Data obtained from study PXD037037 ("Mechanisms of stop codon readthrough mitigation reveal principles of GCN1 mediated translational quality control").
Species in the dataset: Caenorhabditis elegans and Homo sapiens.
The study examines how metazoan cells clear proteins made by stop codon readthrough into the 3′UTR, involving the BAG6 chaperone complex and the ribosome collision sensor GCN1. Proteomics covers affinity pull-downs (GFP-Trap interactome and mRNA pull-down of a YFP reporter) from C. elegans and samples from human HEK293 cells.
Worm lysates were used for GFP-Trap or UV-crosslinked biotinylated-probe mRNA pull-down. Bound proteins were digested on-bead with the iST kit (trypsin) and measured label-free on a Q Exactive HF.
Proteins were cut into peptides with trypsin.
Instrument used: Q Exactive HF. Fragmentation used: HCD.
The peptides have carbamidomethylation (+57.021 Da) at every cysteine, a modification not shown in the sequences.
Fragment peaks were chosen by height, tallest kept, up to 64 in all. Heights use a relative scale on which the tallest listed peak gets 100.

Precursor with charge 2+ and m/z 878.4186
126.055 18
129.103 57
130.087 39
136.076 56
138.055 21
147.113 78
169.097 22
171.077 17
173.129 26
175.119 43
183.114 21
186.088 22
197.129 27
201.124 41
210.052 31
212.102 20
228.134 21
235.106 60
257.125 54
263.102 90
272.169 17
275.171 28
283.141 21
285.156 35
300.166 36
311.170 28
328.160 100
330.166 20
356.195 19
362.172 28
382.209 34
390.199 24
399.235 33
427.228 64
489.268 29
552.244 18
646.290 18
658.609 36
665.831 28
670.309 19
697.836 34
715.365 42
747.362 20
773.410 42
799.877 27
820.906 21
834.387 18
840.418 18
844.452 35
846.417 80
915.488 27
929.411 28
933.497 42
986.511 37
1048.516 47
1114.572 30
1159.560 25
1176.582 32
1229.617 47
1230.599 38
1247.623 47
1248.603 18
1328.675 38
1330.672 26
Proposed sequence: N[Deamidated]FVM[Oxidation]AQDTADRLTEK
Est. probability: 98%
Chemical formula: C73H118N20O28S; Theoretical neutral mass: 1754.8145 Da; Precursor error: +4.6 ppm; Share of listed intensity explained: 40%; Backbone bonds with an ion: 8 of 14; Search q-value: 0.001; Protein: Paramyosin (unc-15, P10567); Residues: 788-802; Precursor neutral mass: 1754.823 Da; Order not fixed by the main ion series: T8-E14
Peak annotations: b2 263.102, p-CH4SO^2 846.417, y1 147.113, a2 235.106, y1-H2O 129.103, y9 1048.516, y11 1247.623, y11-H2O 1229.617, y13-CH4SO^2 715.365, y8 933.497, y1-NH3 130.087, y11-NH3 1230.599, y12^2 697.836, y10 1176.582, b3 362.172, y12-CH4SO^2 665.831, y8-H2O 915.488, y10-NH3 1159.560, y14^2 820.906, y13^2 747.362